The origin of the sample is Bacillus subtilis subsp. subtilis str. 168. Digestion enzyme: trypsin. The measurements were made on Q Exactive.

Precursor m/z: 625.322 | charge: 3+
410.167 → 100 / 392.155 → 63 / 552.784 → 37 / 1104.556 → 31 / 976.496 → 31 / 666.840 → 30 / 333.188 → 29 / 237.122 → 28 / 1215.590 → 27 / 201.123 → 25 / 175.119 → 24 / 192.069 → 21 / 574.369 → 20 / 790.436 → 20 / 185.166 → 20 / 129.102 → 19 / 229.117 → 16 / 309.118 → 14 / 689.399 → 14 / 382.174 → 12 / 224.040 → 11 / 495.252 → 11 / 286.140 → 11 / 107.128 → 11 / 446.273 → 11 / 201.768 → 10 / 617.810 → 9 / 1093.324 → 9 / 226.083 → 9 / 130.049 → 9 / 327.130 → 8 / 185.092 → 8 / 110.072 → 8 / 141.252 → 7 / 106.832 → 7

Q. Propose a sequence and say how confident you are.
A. ETTPIVEGAGETDKISAR
Chance of being right: 0.99

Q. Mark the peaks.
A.
y1 175.119
internal-VEG 286.140
y3 333.188
y4 446.273
y11²⁺ 552.784
y5 574.369
y13²⁺ 666.840
y6 689.399
y7 790.436
y9 976.496
y11 1104.556
y12-H2O 1215.590

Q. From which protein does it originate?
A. Chaperonin GroEL (GroEL, A0A166U626), residues 326 to 343.

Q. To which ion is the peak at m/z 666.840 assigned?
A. mz=666.840; ion=y13²⁺; description=the last 13 residues (VEGAGETDKISAR), charge 2+